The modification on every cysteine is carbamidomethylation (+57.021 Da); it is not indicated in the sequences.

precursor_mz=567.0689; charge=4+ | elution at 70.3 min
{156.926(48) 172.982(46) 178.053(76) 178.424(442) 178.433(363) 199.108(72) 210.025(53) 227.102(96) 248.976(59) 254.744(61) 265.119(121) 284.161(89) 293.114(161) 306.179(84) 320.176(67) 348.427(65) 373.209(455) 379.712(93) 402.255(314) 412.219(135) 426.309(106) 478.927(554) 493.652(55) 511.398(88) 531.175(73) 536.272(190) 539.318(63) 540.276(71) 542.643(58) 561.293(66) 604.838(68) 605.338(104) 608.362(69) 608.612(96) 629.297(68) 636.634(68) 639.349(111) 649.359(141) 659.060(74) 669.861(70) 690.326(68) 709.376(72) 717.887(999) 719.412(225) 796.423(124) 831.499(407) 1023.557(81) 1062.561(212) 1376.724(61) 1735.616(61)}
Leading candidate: YELKLAIPEGKQVFLYPEK
Confidence in the match: 0.90
Mods: none | Chemical formula: C109H169N23O29 | Monoisotopic mass: 2264.2457 Da | Precursor error: +0.4 ppm | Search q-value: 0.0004 | From protein: Apolipoprotein B-100 (APOB, P04114) | Protein positions: 129-147 | Residues whose order the peaks leave open: Y1-E2, L3-I7, P8-E9, G10-K11, Q12-V13, P17-K19
Explained peaks:
199.108 internal PE-CO
227.102 internal PE
265.119 a2
293.114 b2
373.209 y3
412.219 internal PEGK
426.309 internal LKLA
478.927 y12³⁺
536.272 y4
540.276 internal PEGKQ
604.838 y10²⁺
639.349 internal PEGKQV
649.359 y5
709.376 y12-NH3²⁺
717.887 y12²⁺
796.423 y6
831.499 b7
1023.557 y8

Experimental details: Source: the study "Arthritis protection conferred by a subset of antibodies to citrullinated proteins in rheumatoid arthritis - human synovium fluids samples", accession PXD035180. The biological material was derived from Homo sapiens. Enzyme: trypsin. Which instrument and fragmentation? Orbitrap Fusion Lumos and HCD.